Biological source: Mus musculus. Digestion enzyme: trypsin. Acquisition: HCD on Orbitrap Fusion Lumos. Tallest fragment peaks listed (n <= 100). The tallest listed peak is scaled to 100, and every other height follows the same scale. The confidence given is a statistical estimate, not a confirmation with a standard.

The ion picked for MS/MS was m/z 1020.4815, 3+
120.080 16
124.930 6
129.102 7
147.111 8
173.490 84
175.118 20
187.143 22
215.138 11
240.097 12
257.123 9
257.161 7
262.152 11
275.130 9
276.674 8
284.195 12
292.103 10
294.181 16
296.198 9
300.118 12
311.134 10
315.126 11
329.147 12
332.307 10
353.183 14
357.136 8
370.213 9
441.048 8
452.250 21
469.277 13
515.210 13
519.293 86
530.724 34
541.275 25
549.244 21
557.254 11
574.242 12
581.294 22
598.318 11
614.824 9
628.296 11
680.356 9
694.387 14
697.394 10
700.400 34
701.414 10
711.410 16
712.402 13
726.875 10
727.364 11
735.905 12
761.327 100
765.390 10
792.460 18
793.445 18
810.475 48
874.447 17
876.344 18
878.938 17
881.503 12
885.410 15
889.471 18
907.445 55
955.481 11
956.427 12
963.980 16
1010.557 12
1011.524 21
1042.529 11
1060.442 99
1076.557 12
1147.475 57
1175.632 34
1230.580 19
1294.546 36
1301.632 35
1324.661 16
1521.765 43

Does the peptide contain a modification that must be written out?
Yes. Modification entry: carbamidomethylation on C24.

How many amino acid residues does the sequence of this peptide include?
The peptide has 27 residues.

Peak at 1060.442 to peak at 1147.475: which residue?
Gap: 87.033 | Match: serine (S) | Residue mass: 87.032

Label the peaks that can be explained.
175.118: y(1) | 549.244: y(4) | 275.130: y(4)^2 | 761.327: y(6) | 876.344: y(7) | 1060.442: y(9) | 530.724: y(9)^2 | 1147.475: y(10) | 574.242: y(10)^2 | 1294.546: y(11) | 257.123: b(2) | 370.213: b(3) | 469.277: b(4) | 598.318: b(5) | 711.410: b(6) | 810.475: b(7) | 881.503: b(8) | 1010.557: b(9) | 1324.661: b(12) | 240.097: b(2)-NH3 | 353.183: b(3)-NH3 | 452.250: b(4)-NH3 | 581.294: b(5)-NH3 | 694.387: b(6)-NH3 | 792.460: b(7)-H2O | 793.445: b(7)-NH3 | 300.118: internal PSD | 311.134: internal AEQ-H2O | 329.147: internal AEQ | 120.080: F immonium

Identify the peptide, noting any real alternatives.
- QQLVELVAEQADLEQAFSPSDPDC[+57.0215]VDR - near certain

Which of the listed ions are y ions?
y1, y4, y6, y7, y9, y10 and y11.

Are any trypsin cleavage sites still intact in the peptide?
Zero.